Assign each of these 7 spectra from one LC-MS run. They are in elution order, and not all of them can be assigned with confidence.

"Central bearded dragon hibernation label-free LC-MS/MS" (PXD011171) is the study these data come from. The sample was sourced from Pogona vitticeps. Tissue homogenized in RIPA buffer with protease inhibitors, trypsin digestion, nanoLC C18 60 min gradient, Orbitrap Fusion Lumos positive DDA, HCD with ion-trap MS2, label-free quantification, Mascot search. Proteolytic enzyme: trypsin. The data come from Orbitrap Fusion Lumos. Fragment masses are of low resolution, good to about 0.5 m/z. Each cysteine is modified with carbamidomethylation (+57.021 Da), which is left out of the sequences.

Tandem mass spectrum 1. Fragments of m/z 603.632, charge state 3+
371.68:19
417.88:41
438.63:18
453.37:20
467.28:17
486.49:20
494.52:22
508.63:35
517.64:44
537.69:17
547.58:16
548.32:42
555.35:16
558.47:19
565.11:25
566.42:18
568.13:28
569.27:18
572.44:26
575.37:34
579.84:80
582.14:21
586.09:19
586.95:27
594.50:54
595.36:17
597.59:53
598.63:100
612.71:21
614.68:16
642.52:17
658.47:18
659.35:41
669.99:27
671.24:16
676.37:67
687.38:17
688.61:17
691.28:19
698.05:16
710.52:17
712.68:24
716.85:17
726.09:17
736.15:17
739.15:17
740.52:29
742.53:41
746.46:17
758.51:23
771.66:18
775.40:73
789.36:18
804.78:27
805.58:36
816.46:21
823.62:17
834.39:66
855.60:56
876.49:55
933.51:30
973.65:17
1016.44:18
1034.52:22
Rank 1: VTSREGGM(+15.99)VTVQTENGK 0.99
Fragment matches: y5 (548.32), y6 (676.37), y7 (775.40), y8 (876.49), y16(2+) (855.60), b7 (687.38), b8 (834.39), b8(2+) (417.88), b9 (933.51), b9(2+) (467.28), b10 (1034.52), b10(2+) (517.64), b14(2+) (746.46), b5-H2O (555.35), b11-H2O(2+) (558.47), y6-NH3 or a7 (659.35), precursor-H2O(3+) (597.59)

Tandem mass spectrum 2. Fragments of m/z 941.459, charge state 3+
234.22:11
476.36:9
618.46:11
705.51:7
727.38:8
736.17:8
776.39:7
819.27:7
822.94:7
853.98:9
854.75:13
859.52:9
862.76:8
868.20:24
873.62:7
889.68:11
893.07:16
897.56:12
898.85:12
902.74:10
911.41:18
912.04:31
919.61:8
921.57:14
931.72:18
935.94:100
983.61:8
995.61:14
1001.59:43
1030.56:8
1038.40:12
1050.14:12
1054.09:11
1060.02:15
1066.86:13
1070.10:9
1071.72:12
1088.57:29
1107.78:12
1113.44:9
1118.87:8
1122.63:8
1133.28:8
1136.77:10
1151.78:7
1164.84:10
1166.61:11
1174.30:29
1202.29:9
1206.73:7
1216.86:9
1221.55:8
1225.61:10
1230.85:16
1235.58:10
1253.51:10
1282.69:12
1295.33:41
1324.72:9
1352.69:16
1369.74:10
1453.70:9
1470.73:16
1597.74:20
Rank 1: TTSIRSSMSSQSVTSGHSPAKNDLESK 0.99
Fragment matches: y2 (234.22), y9 (1001.59), y10 (1088.57), y11 (1225.61), y12 (1282.69), y13 (1369.74), y14 (1470.73), y14(2+) (736.17), b10 (1038.40), b11 (1166.61), b12 (1253.51), b13 (1352.69), b14 (1453.70), b16 (1597.74), b17(2+) (868.20), b18(2+) (911.41), b20(2+) (995.61), b23(2+) (1174.30), b24(2+) (1230.85), b25(2+) (1295.33), y9-H2O (983.61), y15-H2O(2+) (776.39), b12-H2O (1235.58), b22-H2O(2+) (1107.78), b24-H2O(2+) (1221.55), y4 or b9(2+) (476.36), y17(2+) or b26(3+) (893.07)

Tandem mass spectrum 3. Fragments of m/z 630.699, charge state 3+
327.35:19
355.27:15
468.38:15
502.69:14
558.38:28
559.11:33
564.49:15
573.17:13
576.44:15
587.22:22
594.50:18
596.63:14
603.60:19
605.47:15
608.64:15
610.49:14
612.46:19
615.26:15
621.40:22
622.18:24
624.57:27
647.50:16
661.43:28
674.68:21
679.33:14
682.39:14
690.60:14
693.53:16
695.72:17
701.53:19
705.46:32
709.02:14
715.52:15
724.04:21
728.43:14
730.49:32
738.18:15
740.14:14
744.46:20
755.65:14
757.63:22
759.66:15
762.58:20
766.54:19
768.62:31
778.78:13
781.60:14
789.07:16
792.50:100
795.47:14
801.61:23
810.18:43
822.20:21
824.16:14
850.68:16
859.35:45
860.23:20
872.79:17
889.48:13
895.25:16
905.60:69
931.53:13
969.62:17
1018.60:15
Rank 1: TAVTAVHIQPVQEQIKK 0.99
Fragment matches: y8 (969.62), y11(2+) (674.68), y12(2+) (724.04), y13(2+) (759.66), y14(2+) (810.18), y15(2+) (859.35), y16(2+) (895.25), b10 (1018.60), b11(2+) (559.11), b16(2+) or y7 (872.79)

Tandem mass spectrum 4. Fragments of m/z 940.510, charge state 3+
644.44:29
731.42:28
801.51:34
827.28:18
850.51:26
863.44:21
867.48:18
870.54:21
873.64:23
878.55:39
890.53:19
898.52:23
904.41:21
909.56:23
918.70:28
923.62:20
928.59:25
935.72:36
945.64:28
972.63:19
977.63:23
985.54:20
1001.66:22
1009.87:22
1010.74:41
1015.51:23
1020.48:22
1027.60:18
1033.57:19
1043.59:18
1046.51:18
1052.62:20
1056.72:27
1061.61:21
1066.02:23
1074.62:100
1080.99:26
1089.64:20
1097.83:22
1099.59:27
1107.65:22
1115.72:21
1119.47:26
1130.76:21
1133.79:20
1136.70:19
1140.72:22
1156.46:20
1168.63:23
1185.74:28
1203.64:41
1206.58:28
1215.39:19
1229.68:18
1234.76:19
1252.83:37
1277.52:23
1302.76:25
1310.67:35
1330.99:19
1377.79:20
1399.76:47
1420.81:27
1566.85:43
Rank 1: TLVTKEEPPKEPAPVEPVFSPLEGTK 0.90
Fragment matches: y6 (644.44), y7 (731.42), y8 (878.55), y9 (977.63), y10 (1074.62), y11 (1203.64), y12 (1302.76), y13 (1399.76), b7 (801.51), b8 (898.52), b11 (1252.83), b13 (1420.81), b16(2+) (873.64), b11-H2O (1234.76), a8 (870.54)

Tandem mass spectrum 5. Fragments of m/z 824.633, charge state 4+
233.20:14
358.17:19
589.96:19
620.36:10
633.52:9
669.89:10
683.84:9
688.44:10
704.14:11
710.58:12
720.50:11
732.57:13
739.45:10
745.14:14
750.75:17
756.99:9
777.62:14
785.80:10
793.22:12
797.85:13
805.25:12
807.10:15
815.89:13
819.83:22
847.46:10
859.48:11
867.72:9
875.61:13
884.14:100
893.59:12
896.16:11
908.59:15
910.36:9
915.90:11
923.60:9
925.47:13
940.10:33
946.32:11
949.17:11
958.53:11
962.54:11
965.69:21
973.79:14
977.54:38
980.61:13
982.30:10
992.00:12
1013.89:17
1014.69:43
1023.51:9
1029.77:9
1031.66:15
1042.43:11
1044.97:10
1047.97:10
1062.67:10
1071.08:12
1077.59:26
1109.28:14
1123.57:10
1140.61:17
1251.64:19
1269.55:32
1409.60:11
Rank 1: KYNLTLEDYEPYPDDGMGYGDYPKLPNK 0.90
Fragment matches: y3 (358.17), y7 (859.48), y9 (1031.66), y11 (1251.64), y13(2+) (720.50), y16(2+) (884.14), y16(3+) (589.96), y17(2+) (965.69), b5 (620.36), b8 (977.54), b9 (1140.61), b10 (1269.55), b11(2+) (683.84), b9-NH3 (1123.57), b18-H2O(2+) (1042.43), y18(2+) or b17-H2O(2+) (1013.89)

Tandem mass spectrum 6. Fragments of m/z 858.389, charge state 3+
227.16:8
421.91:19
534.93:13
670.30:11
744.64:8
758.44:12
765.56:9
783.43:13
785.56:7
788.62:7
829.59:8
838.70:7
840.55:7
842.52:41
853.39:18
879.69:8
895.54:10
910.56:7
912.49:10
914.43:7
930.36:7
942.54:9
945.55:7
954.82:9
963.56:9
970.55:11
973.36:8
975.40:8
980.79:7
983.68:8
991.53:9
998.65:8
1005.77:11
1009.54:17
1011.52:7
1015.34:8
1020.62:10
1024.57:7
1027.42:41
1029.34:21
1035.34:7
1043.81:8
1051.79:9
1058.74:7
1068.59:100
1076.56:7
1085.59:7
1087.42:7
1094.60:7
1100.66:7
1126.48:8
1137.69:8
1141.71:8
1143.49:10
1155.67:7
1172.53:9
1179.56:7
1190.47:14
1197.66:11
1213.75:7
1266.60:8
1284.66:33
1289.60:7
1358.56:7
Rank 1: MYGGNM(+15.99)LEDYVSEPEPQLETVR 0.50 / M(+15.99)YGGNMLEDYVSEPEPQLETVR 0.40
Fragment matches for the first candidate: y7 (842.52), y7(2+) (421.91), y9 (1068.59), y9(2+) (534.93), y10 (1197.66), y11 (1284.66), b6 (670.30), b7 (783.43), b8 (912.49), b9 (1027.42), b10 (1190.47), b11 (1289.60), y10-H2O (1179.56), b10-H2O (1172.53), b12-H2O (1358.56), b20-H2O(2+) (1141.71)

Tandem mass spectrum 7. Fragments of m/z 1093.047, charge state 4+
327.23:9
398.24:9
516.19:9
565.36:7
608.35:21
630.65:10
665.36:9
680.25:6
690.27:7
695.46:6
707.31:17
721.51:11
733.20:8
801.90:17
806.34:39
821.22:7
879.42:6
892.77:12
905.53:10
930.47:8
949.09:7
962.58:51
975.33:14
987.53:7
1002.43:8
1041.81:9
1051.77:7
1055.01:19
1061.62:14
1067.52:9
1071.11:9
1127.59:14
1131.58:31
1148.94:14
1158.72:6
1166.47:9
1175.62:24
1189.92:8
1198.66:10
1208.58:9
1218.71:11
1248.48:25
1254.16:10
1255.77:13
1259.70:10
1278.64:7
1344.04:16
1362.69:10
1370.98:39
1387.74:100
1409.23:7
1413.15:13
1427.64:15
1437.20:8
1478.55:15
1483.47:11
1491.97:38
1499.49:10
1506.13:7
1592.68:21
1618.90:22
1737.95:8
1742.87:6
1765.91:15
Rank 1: VYGLRNVQAEEMVEFSSGLKGMSLNLEPDNVGVVVFGNDR 0.90
Fragment matches: y5 (608.35), y6 (707.31), y7 (806.34), y8 (905.53), y9 (962.58), y10 (1061.62), y11 (1175.62), y13 (1387.74), y33(3+) (1189.92), b8 (930.47), b11 (1259.70), b11(2+) (630.65), b14 (1618.90), b15 (1765.91), b25(2+) (1370.98), b26(2+) (1427.64), b27(2+) (1491.97), y6-NH3 (690.27), y11-NH3 (1158.72), a12 (1362.69), a15 (1737.95)